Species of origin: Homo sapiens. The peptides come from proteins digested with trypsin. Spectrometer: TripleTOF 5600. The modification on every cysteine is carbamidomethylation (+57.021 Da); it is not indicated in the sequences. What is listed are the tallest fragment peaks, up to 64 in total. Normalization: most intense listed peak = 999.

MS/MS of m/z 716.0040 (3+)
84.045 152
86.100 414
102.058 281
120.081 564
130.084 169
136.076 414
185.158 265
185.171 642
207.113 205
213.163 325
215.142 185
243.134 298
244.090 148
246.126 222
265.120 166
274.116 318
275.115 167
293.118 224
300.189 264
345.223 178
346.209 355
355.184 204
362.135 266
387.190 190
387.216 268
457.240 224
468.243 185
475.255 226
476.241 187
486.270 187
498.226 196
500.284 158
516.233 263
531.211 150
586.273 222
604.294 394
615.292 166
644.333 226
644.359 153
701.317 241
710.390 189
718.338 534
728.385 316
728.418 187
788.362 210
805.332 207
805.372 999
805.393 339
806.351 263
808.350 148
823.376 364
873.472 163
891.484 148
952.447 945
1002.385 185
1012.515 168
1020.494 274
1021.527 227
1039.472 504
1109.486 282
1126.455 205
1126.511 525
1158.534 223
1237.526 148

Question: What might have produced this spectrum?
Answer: IVSWLEYESSFSNEEAQK
Confidence in the match: 99%

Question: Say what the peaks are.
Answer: 84.045 E-H2O immonium | 120.081 F immonium | 130.084 y1-NH3 | 136.076 Y immonium | 213.163 b2 | 243.134 internal-LE | 300.189 b3 | 346.209 y3 | 457.240 y4-H2O | 475.255 y4 | 486.270 b4 | 586.273 y5-H2O | 604.294 y5 | 701.317 y6-NH3 | 710.390 b6-H2O | 718.338 y6 | 728.385 b6 | 805.372 y7 | 952.447 y8 | 1020.494 b8 | 1039.472 y9 | 1109.486 y10-NH3 | 1126.511 y10 | 1237.526 y11-H2O

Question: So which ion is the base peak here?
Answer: The annotation at m/z 805.372 is y7, which stands for the last 7 residues (SNEEAQK), charge 1+.